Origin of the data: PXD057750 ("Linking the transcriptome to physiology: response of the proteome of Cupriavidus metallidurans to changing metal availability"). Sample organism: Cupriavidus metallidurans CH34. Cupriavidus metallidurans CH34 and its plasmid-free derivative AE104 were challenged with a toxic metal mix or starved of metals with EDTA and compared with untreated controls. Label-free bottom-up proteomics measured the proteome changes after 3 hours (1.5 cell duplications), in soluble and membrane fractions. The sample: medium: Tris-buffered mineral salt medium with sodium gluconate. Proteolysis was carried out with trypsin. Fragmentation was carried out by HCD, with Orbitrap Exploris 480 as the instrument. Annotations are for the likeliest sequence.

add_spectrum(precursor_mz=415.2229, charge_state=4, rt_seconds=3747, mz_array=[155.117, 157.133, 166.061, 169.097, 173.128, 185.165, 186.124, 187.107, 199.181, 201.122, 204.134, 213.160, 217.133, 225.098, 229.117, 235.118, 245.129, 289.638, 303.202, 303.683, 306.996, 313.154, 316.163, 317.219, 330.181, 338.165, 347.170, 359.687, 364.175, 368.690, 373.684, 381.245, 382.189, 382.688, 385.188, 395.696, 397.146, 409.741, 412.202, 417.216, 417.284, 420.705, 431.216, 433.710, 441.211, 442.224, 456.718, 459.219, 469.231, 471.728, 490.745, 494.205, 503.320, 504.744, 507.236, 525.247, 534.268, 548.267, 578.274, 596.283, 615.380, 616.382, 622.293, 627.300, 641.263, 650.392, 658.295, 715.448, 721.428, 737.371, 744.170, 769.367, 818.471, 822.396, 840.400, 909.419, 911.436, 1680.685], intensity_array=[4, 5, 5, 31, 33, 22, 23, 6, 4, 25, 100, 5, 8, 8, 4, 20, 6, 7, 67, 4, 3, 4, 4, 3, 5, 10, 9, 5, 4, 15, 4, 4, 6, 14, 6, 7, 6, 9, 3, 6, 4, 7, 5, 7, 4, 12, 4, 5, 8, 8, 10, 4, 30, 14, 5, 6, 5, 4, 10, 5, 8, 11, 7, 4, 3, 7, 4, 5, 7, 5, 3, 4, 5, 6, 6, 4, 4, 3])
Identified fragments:
int AP	169.097
int SL-28	173.128
int LV-28	185.165
y(2)-18	186.124
y(2)-17	187.107
int SL	201.122
y(2)	204.134
int LV	213.160
a(2)	217.133
int HS	225.098
b(4)(2+)	235.118
b(2)	245.129
y(3)	303.202
b(9)(3+)	313.154
b(3)-18	364.175
b(3)	382.189
b(7)(2+)	385.188
int HSGD	397.146
y(8)(2+)	409.741
b(8)(2+)	420.705
b(9)(2+)	469.231
y(5)	503.320
b(10)(2+)	504.744
b(11)(2+)	578.274
int PHSGDK	622.293
b(6)	641.263
y(6)	650.392
y(7)	721.428
b(7)	769.367
y(8)	818.471
b(8)-18	822.396
b(8)	840.400
Peptide: FPHSGDKAPAFSLVGK
Est. probability: 99%
Formula: C77H116N20O21
Precursor error: +0.1 ppm
Explained intensity: 66%
Bonds covered: 11 of 15
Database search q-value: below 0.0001
Source protein: Thiol peroxidase (tpx, Q1LIT6)
Position in protein: 17-32
Measured neutral mass: 1656.862 Da
Residues whose order the peaks leave open: F1-P2, G5-D6, S12-L13, G15-K16